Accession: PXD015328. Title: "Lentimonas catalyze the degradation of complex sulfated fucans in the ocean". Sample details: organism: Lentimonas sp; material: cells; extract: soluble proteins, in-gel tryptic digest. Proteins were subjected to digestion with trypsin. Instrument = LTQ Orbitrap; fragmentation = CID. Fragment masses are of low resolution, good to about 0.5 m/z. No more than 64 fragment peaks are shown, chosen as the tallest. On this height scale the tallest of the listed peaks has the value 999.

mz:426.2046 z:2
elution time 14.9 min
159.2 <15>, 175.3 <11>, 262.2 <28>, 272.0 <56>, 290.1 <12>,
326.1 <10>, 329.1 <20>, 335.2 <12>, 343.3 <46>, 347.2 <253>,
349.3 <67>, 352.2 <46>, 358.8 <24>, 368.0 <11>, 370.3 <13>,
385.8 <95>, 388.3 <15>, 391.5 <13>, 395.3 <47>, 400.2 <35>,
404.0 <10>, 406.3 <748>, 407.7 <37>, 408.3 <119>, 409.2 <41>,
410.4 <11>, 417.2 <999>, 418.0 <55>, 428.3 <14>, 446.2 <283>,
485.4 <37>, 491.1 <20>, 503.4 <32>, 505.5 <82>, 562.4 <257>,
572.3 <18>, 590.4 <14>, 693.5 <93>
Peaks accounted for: 175.3 y1 +R, 349.3 y3 +SS, 406.3 y4 +G, 505.5 y5 +V, 562.4 y6 +G, 693.5 y7 +M, 347.2 b4, 446.2 b5 +V, 503.4 b6 +G, 590.4 b7 +S, 485.4 b6-H2O, 417.2 parent-H2O++
Best match: GTMGVGSSR
ID confidence: 99%
Monoisotopic mass: 850.3967 Da; Matched intensity: 78%; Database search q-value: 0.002; Measured neutral mass: 850.395 Da; Order not fixed by the main ion series: G1-T2